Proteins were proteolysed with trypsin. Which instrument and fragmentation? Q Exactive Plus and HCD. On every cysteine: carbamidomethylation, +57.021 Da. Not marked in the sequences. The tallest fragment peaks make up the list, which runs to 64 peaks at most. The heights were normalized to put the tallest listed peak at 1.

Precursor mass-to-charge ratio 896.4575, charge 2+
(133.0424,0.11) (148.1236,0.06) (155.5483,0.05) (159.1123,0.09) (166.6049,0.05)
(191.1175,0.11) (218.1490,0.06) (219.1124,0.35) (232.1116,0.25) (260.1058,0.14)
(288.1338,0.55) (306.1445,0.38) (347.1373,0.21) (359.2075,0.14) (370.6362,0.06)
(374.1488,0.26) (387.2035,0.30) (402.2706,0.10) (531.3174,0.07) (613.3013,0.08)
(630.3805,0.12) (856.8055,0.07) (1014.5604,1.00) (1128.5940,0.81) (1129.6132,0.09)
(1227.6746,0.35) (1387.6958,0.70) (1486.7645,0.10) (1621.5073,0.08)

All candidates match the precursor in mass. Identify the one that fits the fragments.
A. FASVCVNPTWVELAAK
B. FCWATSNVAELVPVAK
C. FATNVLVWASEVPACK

A = FASVCVNPTWVELAAK.

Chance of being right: 99%
Interpreted peaks: 133.0424 = immonium C(cam), 191.1175 = a2, 218.1490 = y2, 219.1124 = b2, 232.1116 = int. VC-CO, 260.1058 = int. VC, 288.1338 = b3-H2O, 306.1445 = b3, 347.1373 = int. SVC, 374.1488 = int. CVN, 387.2035 = b4-H2O, 402.2706 = y4, 531.3174 = y5, 613.3013 = int. PTWVE, 630.3805 = y6, 1014.5604 = y9, 1128.5940 = y10, 1227.6746 = y11, 1387.6958 = y12, 1486.7645 = y13